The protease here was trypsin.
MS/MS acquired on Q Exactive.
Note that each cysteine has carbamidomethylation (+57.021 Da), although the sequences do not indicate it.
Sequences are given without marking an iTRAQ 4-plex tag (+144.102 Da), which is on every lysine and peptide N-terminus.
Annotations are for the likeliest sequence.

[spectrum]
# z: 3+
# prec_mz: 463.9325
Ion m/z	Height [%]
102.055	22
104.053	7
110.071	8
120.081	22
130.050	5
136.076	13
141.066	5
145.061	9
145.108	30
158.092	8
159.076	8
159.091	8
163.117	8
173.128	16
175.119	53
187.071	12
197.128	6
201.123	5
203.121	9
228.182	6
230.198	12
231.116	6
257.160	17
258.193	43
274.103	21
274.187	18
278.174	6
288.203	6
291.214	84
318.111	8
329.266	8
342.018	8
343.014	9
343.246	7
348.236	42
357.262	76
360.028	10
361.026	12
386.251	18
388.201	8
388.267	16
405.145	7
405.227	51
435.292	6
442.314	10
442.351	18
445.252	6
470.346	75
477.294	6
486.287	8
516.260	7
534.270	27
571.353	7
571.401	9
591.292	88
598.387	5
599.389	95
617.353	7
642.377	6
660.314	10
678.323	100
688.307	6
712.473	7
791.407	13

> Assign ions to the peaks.
y1 +R (175.119), y2 +V (274.187), y3 +M (405.227), y4 +E (534.270), y5 +G (591.292), y6 +S (678.323), y7 +L (791.407), b1 +L (258.193), b2 +V (357.262), b3 +L (470.346), b4 +E (599.389), b5 +L (712.473), y1-NH3 (158.092), y2-NH3 (257.160), y3-NH3 (388.201), y4-H2O (516.260), y6-H2O (660.314), a1 (230.198), a2 (329.266), a3 (442.351), SG internal (145.061), GE-CO internal (159.076), LS-CO internal (173.128), GE internal (187.071), LS internal (201.123), MV-CO internal (203.121), MV internal (231.116), SGE internal (274.103), GEM internal (318.111), SGEM internal (405.145), immonium E (102.055), immonium M (104.053), intact tag (145.108)

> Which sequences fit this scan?
#1 LVLELSGEMVR (prob. 99%)

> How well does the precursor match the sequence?
The m/z should be 463.9346 in theory, so the error is -4.5 ppm.

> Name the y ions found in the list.
y1, y2, y3, y4, y5, y6 and y7.

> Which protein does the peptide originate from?
NADH dehydrogenase [ubiquinone] iron-sulfur protein 2, mitochondrial (Ndufs2, Q91WD5), residues 97 to 107.

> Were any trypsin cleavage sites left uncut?
No site was missed.